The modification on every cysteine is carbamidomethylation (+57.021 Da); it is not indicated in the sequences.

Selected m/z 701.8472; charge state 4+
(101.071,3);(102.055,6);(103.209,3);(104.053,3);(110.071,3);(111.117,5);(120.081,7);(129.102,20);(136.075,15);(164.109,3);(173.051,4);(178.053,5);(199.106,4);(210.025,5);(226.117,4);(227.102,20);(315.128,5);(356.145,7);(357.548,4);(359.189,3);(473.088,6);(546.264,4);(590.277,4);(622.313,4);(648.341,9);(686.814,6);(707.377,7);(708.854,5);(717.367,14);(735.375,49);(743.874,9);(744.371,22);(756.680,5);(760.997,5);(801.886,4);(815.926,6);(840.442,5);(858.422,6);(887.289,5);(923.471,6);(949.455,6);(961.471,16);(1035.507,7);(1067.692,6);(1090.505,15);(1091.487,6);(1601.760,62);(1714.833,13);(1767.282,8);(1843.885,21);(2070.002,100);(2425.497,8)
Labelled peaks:
101.071  imm. Q
102.055  imm. E
120.081  b2-NH3++
136.075  imm. Y
199.106  int. PE-CO
227.102  int. PE
315.128  int. DAQ
356.145  int. PEE
359.189  b6-H2O++
590.277  y5
648.341  b5
686.814  b12-NH3++
707.377  a6
717.367  b6-H2O
735.375  b6
743.874  y13++
961.471  b8
1035.507  y18++
1090.505  b9
1601.760  y14
1714.833  y15
1843.885  y16
2070.002  y18
Top hit: VRQYTSPEEIDAQLQAEKQKANEE
ID confidence: 90%
Modified residues: none; Elemental formula: C118H190N34O45; Calculated monoisotopic mass: 2803.3624 Da; Mass error: -1.0 ppm; Intensity explained: 70%; Source protein: 28 kDa heat- and acid-stable phosphoprotein (Pdap1, Q3UHX2); Protein's organism: Mus musculus; Precursor neutral mass: 2803.360 Da

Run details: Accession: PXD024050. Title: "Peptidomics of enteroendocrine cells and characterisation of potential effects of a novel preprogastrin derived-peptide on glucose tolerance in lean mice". Taxonomy: Mus musculus. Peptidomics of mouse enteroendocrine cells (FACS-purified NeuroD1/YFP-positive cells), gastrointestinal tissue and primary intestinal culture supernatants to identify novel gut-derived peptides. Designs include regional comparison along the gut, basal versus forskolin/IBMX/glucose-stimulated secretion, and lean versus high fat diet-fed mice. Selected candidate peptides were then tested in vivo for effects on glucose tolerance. The experiment did not involve protease digestion of the sample. MS instrument: Q Exactive.